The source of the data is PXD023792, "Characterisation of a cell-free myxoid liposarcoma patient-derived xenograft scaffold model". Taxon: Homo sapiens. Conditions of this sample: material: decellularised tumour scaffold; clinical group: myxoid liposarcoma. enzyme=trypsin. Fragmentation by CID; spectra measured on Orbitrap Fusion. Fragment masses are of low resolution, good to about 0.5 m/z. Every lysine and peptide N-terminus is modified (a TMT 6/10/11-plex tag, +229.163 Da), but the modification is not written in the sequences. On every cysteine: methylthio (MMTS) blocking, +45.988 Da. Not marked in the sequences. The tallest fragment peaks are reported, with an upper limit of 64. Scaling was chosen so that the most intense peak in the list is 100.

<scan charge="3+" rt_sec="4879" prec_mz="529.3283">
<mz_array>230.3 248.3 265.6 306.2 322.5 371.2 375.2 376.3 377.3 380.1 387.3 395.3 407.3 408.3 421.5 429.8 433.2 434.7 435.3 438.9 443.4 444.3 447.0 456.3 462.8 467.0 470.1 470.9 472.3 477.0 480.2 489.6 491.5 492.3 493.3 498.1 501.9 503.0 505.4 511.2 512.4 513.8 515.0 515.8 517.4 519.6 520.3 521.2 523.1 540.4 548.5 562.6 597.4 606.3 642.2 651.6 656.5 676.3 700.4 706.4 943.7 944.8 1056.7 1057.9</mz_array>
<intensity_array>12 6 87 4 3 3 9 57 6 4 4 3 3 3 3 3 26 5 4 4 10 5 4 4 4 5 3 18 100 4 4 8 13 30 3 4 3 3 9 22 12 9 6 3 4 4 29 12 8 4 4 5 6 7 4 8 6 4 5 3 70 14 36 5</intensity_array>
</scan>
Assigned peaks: 376.3 is y1 +K | 433.2 is y2 +G | 265.6 is y3++ +P | 700.4 is y5 +GL | 407.3 is y6++ +L | 943.7 is b7 | 472.3 is b7++ | 1056.7 is b8 +L | 377.3 is y1 iso1 | 944.8 is b7 iso1 | 1057.9 is b8 iso1
Suggested sequence: AFIDPLGLPGK (0.99)
PTMs: only the fixed ones; Elemental formula: C70[13C]8H126N14[15N]2O18; Monoisotopic mass: 1584.9645 Da; Explained intensity: 53%; Cleavages seen: 6 of 10; From protein: N-acetylated-alpha-linked acidic dipeptidase 2 (NAALAD2, Q9Y3Q0); Position in protein: 664-674; Protein's organism: Homo sapiens; Neutral mass: 1584.963 Da; Order not fixed by the main ion series: A1-P5